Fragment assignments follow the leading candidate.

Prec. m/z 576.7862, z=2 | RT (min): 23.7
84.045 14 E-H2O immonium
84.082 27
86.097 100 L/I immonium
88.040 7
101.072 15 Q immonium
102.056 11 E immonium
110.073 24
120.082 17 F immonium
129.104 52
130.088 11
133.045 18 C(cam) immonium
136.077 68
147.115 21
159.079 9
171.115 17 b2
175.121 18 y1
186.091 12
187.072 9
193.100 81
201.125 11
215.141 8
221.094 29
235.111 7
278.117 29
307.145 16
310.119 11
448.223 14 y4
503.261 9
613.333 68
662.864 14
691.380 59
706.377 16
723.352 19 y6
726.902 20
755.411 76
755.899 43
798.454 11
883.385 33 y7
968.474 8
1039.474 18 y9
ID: IGVC[+57.0215]FQGSER, probability 0.90
Formula: C48H77N15O16S
Precursor error: +16.0 ppm
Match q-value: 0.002
Taxon: Homo sapiens
Order not fixed by the main ion series: F5-Q6, G7-E9

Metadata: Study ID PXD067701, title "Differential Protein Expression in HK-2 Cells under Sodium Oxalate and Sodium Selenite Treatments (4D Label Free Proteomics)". Derived from Homo sapiens. Experimental condition: strain: HK-2; material: cells. Proteins were cut into peptides with trypsin. Measured on Q Exactive (HCD).